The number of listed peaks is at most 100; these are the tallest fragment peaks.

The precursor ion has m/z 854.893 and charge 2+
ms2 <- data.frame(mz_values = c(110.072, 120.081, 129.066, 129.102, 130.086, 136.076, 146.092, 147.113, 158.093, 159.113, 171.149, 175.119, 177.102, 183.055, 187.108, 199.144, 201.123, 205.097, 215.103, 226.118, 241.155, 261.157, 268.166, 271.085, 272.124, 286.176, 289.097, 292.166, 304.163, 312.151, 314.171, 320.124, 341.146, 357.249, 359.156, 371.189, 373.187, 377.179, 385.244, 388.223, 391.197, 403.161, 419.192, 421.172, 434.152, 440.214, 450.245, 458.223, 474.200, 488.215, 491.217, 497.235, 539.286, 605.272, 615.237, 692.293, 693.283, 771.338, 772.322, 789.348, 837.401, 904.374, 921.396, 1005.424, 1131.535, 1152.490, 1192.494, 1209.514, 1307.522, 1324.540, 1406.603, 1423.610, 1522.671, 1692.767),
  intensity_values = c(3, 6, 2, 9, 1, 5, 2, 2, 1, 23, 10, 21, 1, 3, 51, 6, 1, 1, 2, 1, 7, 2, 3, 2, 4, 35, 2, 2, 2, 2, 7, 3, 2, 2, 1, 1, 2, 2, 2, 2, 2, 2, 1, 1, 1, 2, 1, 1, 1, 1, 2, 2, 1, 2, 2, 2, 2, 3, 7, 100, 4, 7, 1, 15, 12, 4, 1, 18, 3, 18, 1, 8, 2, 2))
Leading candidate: SVVVDGFTDPSNNSDR
Estimated confidence: 99%
Modifications: none | Elemental formula: C70H109N21O29 | Matched intensity: 81% | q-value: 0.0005 | Measured neutral mass: 1707.771 Da | Stretches of unproven order: S1-V2, S11-N12, S14-D15
Labelled peaks: 789.348 = y7, 187.108 = b2, 286.176 = b3, 159.113 = a2, 175.119 = y1, 1324.540 = y12, 1209.514 = y11, 1005.424 = y9, 171.149 = internal VV-28, 1423.610 = y13, 904.374 = y8, 314.171 = internal VVD, 772.322 = y7-17, 199.144 = internal VV, 120.081 = immonium F, 1152.490 = y10, 272.124 = internal VDG, 268.166 = b3-18, 320.124 = internal DGF, 1307.522 = y12-17, 771.338 = y7-18, 385.244 = b4, 215.103 = internal VD, 491.217 = y4, 377.179 = y3, 615.237 = internal PSNNSD, 357.249 = a4, 1522.671 = y14, 692.293 = y6, 205.097 = internal GF, 1192.494 = y11-17, 158.093 = y1-17, 177.102 = internal GF-28, 371.189 = internal VVDG, 419.192 = internal VDGF, 539.286 = b6-18, 421.172 = internal DGFT, 474.200 = y4-17

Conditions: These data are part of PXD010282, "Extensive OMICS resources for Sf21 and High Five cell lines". Species in the dataset: Spodoptera frugiperda and Trichoplusia ni. Recorded for this sample: strain: Sf21; material: cells; extract: tryptic peptides, high pH reversed-phase prefractionated; method: MaxQuant Andromeda peak list, HCD FTMS. Proteolytic enzyme: trypsin. These are deconvoluted peaks, so an ion of higher charge, the precursor included, can appear at its 1+ m/z.